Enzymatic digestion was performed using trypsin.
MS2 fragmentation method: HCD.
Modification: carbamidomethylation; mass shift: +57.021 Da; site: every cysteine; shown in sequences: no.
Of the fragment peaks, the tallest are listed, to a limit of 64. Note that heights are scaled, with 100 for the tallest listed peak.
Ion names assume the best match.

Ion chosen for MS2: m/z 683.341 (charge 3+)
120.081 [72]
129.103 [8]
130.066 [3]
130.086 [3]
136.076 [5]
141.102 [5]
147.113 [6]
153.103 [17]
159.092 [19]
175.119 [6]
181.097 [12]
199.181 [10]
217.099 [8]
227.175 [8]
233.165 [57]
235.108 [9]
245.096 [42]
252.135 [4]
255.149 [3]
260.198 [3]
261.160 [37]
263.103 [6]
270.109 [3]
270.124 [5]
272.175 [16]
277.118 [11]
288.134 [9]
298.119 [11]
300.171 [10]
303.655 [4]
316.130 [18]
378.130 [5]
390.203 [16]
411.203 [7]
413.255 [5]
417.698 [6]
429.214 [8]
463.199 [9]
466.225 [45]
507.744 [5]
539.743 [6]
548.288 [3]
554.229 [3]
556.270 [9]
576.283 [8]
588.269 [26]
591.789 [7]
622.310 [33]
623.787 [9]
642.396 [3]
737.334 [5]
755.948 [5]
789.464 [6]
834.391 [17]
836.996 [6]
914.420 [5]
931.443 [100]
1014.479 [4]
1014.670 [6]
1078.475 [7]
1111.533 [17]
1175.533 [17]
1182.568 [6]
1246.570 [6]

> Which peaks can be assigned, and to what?
y1: 175.119
y4: 622.310
y5: 737.334
y6: 834.391
y6^2: 417.698
y7: 931.443
y7^2: 466.225
y8: 1078.475
y8^2: 539.743
y9: 1175.533
y9^2: 588.269
y10: 1246.570
y10^2: 623.787
b2: 261.160
b3: 390.203
b4: 576.283
y7-NH3: 914.420
y8-CH4SO: 1014.479
y8-CH4SO^2: 507.744
y9-CH4SO: 1111.533
y9-CH4SO^2: 556.270
y10-CH4SO: 1182.568
y10-CH4SO^2: 591.789
a2: 233.165
a4: 548.288
internal LI-CO: 199.181
internal PM(+15.99)-CO: 217.099
internal LI: 227.175
internal PM(+15.99): 245.096
internal WL-CO: 272.175
internal FE: 277.118
internal EW-CO: 288.134
internal EW-H2O: 298.119
internal WL: 300.171
internal EW: 316.130
internal EWL-H2O: 411.203
internal WLI: 413.255
internal EWL: 429.214
internal FEW: 463.199
internal PM(+15.99)PPD: 554.229
imm. F: 120.081
imm. Y: 136.076
imm. W: 159.092

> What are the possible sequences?
LFEWLIAPM(+15.99)PPDHFYR
Certainty: confident

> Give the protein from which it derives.
Ribosomal oxygenase 1 (RIOX1, Q9H6W3, Homo sapiens), residues 205 to 220.